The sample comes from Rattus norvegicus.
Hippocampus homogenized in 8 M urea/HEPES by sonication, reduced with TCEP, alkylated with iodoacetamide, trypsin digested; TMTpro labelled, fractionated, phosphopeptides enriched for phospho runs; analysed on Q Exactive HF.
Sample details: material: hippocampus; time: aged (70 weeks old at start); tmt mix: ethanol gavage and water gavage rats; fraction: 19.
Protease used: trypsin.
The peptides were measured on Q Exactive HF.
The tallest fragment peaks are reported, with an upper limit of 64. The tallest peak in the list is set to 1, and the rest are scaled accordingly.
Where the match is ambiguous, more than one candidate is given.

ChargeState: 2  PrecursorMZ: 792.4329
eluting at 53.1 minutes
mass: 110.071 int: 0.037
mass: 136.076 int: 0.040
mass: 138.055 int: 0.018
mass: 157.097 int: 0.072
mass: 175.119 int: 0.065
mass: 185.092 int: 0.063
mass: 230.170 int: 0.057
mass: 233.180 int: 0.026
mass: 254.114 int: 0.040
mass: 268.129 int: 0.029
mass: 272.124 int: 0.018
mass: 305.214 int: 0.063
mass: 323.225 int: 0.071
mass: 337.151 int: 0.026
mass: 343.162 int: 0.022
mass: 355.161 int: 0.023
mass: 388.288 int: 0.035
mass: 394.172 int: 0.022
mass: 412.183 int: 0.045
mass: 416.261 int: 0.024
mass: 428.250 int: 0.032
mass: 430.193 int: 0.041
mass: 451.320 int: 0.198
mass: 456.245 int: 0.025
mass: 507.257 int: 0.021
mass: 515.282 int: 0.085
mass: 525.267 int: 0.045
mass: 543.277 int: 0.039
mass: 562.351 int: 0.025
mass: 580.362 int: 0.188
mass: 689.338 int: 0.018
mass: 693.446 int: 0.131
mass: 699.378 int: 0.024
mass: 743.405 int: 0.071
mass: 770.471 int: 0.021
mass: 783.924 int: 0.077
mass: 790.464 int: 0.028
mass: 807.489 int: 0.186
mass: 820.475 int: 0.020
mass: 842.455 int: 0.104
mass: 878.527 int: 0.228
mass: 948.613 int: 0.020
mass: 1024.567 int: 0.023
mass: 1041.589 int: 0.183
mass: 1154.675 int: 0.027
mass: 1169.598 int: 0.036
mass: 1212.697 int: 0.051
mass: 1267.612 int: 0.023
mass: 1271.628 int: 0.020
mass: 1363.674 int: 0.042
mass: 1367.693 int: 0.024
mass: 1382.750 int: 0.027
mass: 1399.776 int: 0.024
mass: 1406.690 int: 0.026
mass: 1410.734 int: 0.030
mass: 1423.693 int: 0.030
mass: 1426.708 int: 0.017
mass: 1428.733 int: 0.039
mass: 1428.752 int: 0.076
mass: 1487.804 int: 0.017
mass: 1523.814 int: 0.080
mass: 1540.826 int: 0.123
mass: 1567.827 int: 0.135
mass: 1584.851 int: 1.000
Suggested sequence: SPSTGLYANLEK(tmtpro) (prob. 99%)
Modified residues: a TMTpro tag on K12; Theoretical neutral mass: 1582.8527 Da; Bonds covered: 9 of 11; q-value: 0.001; Protein: NAD-dependent protein deacetylase sirtuin-2 (Sirt2, Q5RJQ4); Organism: Rattus norvegicus; Observed mass: 1582.851 Da; Stretches of unproven order: S1-P2, T4-G5
Assignments: 878.53 (y5) | 451.32 (y1) | 580.36 (y2) | 807.49 (y4) | 1041.59 (y6) | 693.45 (y3) | 515.28 (a6) | 783.92 (parent-NH3^2) | 157.10 (a2) | 185.09 (b2) | 305.21 (intact tag) | 525.27 (b6-H2O) | 412.18 (b5-H2O) | 430.19 (b5) | 136.08 (immonium Y) | 254.11 (b3-H2O) | 543.28 (b6) | 790.46 (y4-NH3) | 1382.75 (y10-NH3) | 1154.68 (y7) | 456.25 (internal PSTGL) | 562.35 (y2-H2O) | 1399.78 (y10) | 1024.57 (y6-NH3) | 355.16 (b4-H2O) | 343.16 (internal PSTG) | 272.12 (b3)